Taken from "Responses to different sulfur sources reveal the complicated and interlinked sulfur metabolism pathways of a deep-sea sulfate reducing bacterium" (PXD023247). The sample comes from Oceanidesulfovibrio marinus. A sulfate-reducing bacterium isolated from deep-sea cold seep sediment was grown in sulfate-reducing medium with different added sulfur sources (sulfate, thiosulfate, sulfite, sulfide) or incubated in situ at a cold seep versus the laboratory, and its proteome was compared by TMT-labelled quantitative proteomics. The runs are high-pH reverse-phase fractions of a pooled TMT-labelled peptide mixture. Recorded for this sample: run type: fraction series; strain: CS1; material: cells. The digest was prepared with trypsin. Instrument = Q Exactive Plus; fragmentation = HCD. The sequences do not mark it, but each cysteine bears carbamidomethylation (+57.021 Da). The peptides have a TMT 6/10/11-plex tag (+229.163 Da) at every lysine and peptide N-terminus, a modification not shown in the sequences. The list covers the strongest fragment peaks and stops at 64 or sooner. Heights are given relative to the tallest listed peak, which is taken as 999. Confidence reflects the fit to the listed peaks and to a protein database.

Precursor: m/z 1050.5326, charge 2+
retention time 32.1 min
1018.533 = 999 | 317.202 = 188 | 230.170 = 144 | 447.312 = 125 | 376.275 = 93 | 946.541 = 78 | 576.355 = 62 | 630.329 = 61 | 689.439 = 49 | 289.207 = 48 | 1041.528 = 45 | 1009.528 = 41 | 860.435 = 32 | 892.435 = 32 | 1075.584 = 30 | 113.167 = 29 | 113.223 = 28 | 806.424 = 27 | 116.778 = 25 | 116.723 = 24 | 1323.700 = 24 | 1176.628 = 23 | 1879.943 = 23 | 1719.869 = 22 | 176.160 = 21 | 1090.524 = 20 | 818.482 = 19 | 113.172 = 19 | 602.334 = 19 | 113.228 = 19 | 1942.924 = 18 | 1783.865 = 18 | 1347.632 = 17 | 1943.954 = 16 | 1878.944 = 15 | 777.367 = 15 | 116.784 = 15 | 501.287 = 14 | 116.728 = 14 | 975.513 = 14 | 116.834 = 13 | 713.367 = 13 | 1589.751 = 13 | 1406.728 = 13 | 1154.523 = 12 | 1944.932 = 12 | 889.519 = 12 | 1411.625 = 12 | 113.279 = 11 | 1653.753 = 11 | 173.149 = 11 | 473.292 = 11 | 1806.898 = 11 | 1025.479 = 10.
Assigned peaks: 230.17 = cleaved tag; 289.21 = a1; 317.20 = b1; 376.28 = y1; 447.31 = y2; 473.29 = a3; 501.29 = b3; 576.36 = y3; 602.33 = a4; 630.33 = b4; 689.44 = y4; 713.37 = b5-CH4SO; 777.37 = b5; 818.48 = y5; 860.44 = y14-CH4SO(2+); 889.52 = y6; 892.44 = y14(2+); 946.54 = y7; 1018.53 = parent-CH4SO(2+); 1025.48 = b7; 1041.53 = parent-H2O(2+); 1075.58 = y8; 1090.52 = b8-CH4SO; 1154.52 = b8; 1176.63 = y9; 1323.70 = y10; 1347.63 = b11-CH4SO; 1406.73 = y11-CH4SO; 1411.63 = b11; 1589.75 = b13-CH4SO; 1653.75 = b13; 1719.87 = y14-CH4SO; 1783.87 = y14
Rank 1: SPSEM[+15.9949]FTEGAEIEAK (confidence 99%)
Modified residues: oxidation on M5
Theoretical neutral mass: 2099.0498 Da
Precursor error: +0.4 ppm
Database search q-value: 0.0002
Source protein: Small ribosomal subunit protein bS1 (DQK91_03295, A0A6P1ZKT8)
Taxon: Oceanidesulfovibrio marinus
Stretches of unproven order: P2-S3